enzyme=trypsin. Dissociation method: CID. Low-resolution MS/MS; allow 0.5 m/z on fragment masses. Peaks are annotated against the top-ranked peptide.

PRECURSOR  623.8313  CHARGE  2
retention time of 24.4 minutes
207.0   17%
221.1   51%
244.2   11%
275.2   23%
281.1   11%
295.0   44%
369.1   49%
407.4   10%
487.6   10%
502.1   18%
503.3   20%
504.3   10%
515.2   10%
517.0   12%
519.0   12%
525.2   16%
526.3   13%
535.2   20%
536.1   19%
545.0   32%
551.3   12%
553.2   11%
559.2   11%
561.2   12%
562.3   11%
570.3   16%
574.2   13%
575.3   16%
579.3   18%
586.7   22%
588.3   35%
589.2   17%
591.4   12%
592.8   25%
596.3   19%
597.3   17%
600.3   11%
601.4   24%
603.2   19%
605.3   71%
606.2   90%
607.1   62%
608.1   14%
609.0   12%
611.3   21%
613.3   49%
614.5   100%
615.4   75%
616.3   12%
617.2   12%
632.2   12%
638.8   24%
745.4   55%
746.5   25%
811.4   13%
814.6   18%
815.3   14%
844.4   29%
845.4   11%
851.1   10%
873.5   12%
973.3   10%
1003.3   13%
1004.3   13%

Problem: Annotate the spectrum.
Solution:
| m/z | ion |
|---|---|
| 275.2 | y_2 |
| 503.3 | y_4 |
| 545.0 | y_9(2+) |
| 588.3 | y_10(2+) |
| 614.5 | precursor-H2O(2+) |
| 632.2 | y_5 |
| 745.4 | y_6 |
| 746.5 | y_6 isotope |
| 844.4 | y_7 |
| 845.4 | y_7 isotope |

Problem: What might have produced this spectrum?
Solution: ASDEVLEVEKK 99%

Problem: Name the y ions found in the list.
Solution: y2, y4, y5, y6, y7, y9 and y10.

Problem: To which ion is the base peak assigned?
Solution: What appears at m/z 614.5 is precursor-H2O(2+), namely the whole peptide after loss of water.

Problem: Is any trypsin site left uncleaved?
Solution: Count: 1. Location: after K10.